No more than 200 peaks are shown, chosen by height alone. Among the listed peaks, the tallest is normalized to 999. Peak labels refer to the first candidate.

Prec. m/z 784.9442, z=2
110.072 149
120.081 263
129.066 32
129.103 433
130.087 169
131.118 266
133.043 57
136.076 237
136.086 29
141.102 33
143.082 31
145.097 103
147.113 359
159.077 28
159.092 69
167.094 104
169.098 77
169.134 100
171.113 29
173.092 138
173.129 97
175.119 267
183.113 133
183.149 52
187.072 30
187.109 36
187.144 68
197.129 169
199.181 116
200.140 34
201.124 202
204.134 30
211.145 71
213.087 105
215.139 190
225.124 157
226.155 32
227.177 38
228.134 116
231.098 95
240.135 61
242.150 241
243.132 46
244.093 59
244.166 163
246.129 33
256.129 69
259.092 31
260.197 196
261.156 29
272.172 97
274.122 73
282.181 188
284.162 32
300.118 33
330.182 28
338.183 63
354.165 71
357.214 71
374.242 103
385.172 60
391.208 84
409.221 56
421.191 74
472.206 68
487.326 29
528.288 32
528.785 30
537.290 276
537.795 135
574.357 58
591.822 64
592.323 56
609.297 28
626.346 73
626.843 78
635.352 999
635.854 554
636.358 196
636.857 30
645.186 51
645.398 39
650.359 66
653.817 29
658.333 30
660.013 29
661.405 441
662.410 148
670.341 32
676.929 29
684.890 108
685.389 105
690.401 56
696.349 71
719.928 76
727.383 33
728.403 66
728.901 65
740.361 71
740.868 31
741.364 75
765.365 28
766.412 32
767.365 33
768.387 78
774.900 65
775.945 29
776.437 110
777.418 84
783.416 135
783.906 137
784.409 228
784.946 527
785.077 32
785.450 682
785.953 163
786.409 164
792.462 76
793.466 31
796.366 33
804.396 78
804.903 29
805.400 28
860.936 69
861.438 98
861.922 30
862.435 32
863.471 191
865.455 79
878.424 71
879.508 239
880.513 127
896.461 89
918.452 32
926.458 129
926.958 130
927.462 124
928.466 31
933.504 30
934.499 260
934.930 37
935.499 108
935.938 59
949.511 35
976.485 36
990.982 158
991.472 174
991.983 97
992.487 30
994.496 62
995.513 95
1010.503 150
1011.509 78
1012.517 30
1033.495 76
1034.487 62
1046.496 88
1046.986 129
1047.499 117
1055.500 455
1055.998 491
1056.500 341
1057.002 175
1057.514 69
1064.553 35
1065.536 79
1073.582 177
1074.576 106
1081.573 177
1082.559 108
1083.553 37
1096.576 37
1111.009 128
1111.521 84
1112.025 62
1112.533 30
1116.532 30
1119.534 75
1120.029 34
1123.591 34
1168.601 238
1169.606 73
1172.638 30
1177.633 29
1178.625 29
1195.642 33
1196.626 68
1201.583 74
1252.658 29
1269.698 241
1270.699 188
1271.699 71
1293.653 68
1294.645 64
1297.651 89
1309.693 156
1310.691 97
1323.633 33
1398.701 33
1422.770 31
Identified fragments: y1 +K (147.113), y2 +I (260.197), y3 +N (374.242), y4 +L (487.326), y5 +S (574.357), y6 +A (645.398), y7 +F (792.462), y8 +S (879.508), y9 +H(+57.02) (1073.582), y9 2+ (537.290), y10 +V (1172.638), y11 +P (1269.698), y11 2+ (635.352), y12 2+ +V (684.890), y13 2+ +S (728.403), b2 +IS (201.124), b6 (690.401), b7 +S (777.418), b10 +FAS (1082.559), b11 +L (1195.642), b12 +N (1309.693), b13 +I (1422.770), y1-H2O (129.103), y1-NH3 (130.087), y3-NH3 (357.214), y9-H2O 2+ (528.288), y11-NH3 (1252.658), y11-H2O 2+ (626.346), y11-NH3 2+ (626.843), b2-H2O (183.113), b3-H2O (282.181), b10-H2O (1064.553), b11-H2O (1177.633), a2 (173.129), precursor-H2O 2+ (775.945), precursor-NH3 2+ (776.437), precursor 2+ (784.946), int SVP (284.162), int PVH(+57.02) (391.208), int PVH(+57.02)SFA (696.349), immonium H (110.072), immonium F (120.081), y9-H2O 2+ iso1 (528.785), y9 2+ iso1 (537.795), y11 2+ iso1 (635.854), y11 2+ iso2 (636.358), y11 2+ iso3 (636.857), y12 2+ iso1 (685.389), y13 2+ iso1 (728.901), precursor 2+ iso1 (785.450), precursor 2+ iso2 (785.953), y7 iso1 (793.466), y8 iso1 (880.513), y9 iso1 (1074.576), b10 iso1 (1083.553), y11 iso1 (1270.699), y11 iso2 (1271.699), b12 iso1 (1310.691)
Assignment: ISVPVH(+57.02)SFASLNIK
Confidence: high
Modifications: carbamidomethylation on H6 | Formula: C72H117N19O20 | Calculated monoisotopic mass: 1567.8722 Da | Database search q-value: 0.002 | Protein match: Peripherin (PRPH, P41219) | Residues the ladder does not order: none

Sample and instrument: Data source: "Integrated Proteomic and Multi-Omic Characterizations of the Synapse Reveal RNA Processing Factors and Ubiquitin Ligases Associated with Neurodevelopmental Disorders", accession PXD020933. The study covers Homo sapiens and Mus musculus. Experimental condition: strain: hiPSC-derived induced neurons; material: induced neurons; time: 3 weeks; extract: postsynaptic density fraction. Digest: trypsin. Spectra from Q Exactive, fragmentation method HCD.